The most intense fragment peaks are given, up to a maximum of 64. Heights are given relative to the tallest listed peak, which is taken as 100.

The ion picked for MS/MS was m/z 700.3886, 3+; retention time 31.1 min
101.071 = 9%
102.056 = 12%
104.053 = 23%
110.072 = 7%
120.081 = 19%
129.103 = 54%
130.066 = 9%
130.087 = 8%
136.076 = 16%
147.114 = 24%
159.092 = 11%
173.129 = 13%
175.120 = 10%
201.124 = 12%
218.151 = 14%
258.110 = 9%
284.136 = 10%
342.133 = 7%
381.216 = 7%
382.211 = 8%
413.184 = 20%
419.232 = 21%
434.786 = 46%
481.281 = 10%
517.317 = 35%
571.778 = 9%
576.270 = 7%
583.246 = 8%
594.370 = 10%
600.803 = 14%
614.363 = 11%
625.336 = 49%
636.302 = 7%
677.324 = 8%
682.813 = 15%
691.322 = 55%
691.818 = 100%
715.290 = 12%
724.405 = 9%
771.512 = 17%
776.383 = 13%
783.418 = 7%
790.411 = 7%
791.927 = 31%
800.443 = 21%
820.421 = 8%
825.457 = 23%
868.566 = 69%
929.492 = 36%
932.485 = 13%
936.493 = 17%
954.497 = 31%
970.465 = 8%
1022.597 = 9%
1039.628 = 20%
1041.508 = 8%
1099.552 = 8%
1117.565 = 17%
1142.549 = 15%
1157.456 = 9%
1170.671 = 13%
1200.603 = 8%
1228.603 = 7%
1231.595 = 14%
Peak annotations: 101.07 = immonium Q; 102.06 = immonium E; 104.05 = immonium M; 120.08 = b2-H2O^2+; 129.10 = y1-H2O; 130.09 = y1-NH3; 147.11 = y1; 159.09 = immonium W; 382.21 = PGVQ internal; 413.18 = PWE internal; 434.79 = y8^2+; 481.28 = PGVQV internal; 517.32 = b4; 614.36 = b5; 715.29 = PWEMGN internal; 771.51 = y7; 783.42 = b6-NH3; 791.93 = y14^2+; 800.44 = b6; 868.57 = y8; 929.49 = b7; 1022.60 = y10-NH3; 1039.63 = y10; 1099.55 = b9-H2O; 1117.57 = b9; 1170.67 = y11; 1231.60 = b10
Possible sequences:
* KQFLPWEMGNPGVQVLKK (99%)
Elemental formula: C98H155N25O24S
Mass error: +2.0 ppm
Backbone bonds with an ion: 9 of 17
From protein: Glycolate oxidase (SAMN02745219_02946, A0A1M6KQQ4)
Neutral mass: 2098.144 Da

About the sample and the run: In terms of species, the sample is from Desulfofundulus sp. TPOSR. Conditions of this sample: strain: TPOSR (DSM 110707); genome: GCF_011393055.1; material: cells; treatment: lactate (20 mM) as electron donor; time: mid-exponential phase. Digestion enzyme: trypsin. Instrument: Orbitrap Exploris 480 (fragmentation by HCD).